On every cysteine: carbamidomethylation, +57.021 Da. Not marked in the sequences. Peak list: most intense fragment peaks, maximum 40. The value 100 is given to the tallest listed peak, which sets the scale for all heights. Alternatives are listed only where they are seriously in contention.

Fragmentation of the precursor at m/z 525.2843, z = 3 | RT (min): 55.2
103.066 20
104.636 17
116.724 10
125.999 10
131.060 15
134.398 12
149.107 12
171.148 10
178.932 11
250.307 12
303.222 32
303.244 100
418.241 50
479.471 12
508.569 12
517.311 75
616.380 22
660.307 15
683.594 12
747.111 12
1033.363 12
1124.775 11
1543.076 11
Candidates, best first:
#1 M[Oxidation]NGLEVAQVVVGSVR (probable, 90%)
Molecular formula: C66H116N20O22S; Monoisotopic mass: 1572.8294 Da; Mass error: +1.1 ppm; Explained intensity: 32%; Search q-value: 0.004; Neutral mass: 1572.831 Da; Residues whose order the peaks leave open: M1-V6, A7-V9, G12-R15
Ion assignments: y4 418.24; y5 517.31; y6 616.38; b6 660.31

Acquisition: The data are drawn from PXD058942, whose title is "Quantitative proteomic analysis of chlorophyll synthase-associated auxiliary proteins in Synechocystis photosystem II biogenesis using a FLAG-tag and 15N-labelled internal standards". Organism(s): Synechocystis sp. PCC 6803. Recorded for this sample: strain: FLAG-ChlG/ΔchlG/ΔhliC; genotype: FLAG-tagged ChlG, chlG deletion, hliC knockout; material: thylakoid membranes; treatment: high light (300 µmol photons m-2 s-1); time: 2 h high light; medium: BG11; extract: anti-FLAG pulldown of FLAG-ChlG complexes. The proteins were cleaved with trypsin. Acquisition was done on Q Exactive HF.